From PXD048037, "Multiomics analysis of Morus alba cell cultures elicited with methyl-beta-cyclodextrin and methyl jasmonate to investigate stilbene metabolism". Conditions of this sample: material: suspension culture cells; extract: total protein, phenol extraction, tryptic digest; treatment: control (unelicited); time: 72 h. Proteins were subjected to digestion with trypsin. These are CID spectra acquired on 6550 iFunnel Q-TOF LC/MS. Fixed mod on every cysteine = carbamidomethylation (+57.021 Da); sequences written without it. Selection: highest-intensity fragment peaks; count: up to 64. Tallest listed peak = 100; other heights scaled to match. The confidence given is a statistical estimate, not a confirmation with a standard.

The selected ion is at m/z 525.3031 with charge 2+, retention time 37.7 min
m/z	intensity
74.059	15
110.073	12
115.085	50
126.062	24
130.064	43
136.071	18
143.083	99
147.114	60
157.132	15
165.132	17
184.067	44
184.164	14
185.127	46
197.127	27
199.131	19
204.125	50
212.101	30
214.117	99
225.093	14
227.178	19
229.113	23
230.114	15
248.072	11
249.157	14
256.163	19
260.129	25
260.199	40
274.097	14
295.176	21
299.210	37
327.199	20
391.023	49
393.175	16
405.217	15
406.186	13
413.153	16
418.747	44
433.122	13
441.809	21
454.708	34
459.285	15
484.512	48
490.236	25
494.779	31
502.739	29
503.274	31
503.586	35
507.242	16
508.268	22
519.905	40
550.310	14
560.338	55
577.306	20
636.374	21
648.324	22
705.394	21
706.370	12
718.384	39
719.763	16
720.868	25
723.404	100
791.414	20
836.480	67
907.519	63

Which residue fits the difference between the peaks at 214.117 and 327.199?
The gap comes to 113.082. The residue that fits is leucine or isoleucine (L/I), residue mass 113.084.

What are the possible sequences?
AAALYTQAIK
Posterior probability: 0.99

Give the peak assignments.
T immonium (74.059); a2 (115.085); b2 (143.083); y1 (147.114); b3 (214.117); AAL internal (256.163); y2 (260.199); b4 (327.199); YTQ internal (393.175); y7^2+ (418.747); y4 (459.285); y5 (560.338); y6-18 (705.394); y6-17 (706.370); y6 (723.404); y7 (836.480); y8 (907.519)

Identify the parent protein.
Small glutamine-rich tetratricopeptide repeat-containing protein beta (L484_009109, W9QR79, Morus notabilis), residues 40 to 49.

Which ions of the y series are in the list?
y1, y2, y4, y5, y6, y7 and y8.

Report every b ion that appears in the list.
b2, b3 and b4.

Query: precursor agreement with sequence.
The mass error is 0.0 ppm, as the calculated m/z is 525.3031.